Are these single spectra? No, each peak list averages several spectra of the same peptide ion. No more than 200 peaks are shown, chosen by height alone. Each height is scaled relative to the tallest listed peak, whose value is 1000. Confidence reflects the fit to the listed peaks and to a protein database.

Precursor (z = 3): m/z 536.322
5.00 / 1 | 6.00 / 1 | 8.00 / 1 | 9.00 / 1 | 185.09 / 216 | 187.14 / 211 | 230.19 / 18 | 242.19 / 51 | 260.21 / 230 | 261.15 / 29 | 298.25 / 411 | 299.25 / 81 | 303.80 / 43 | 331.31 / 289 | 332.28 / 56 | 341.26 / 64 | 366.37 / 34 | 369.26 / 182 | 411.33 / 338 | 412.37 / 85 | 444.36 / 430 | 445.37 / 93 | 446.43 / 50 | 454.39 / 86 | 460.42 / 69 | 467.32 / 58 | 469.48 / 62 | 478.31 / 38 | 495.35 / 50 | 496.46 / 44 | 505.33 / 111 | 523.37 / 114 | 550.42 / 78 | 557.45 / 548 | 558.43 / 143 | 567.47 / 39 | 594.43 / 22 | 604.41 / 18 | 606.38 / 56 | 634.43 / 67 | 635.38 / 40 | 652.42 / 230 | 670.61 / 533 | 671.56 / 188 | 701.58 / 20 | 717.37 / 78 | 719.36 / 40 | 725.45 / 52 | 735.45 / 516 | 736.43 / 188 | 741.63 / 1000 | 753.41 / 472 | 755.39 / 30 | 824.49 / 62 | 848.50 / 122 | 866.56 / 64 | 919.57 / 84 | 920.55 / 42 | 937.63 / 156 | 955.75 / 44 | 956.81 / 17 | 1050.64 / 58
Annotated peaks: 260.21 -> y2, 331.31 -> y3, 444.36 -> y4, 557.45 -> y5, 670.61 -> y6, 741.63 -> y7, 955.75 -> y9, 478.31 -> y9(2+), 523.37 -> b5, 652.42 -> b6, 753.41 -> b7, 866.56 -> b8, 937.63 -> b9, 1050.64 -> b10, 242.19 -> y2-H2O, 505.33 -> b5-H2O, 735.45 -> b7-H2O, 848.50 -> b8-H2O, 919.57 -> b9-H2O, 460.42 -> b9-H2O(2+), 495.35 -> a5, 445.37 -> y4+i, 558.43 -> y5+i, 671.56 -> y6+i, 736.43 -> b7-H2O+i, 956.81 -> y9+i
Best match: GQHSLETIALLLALK, probability 99%
Modifications: none | Intensity explained: 68% | Residues whose order the peaks leave open: G1-L5, L14-K15

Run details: The sample comes from Zea mays. Fragmented by HCD. The fragment scans are low resolution (about ±0.5 m/z).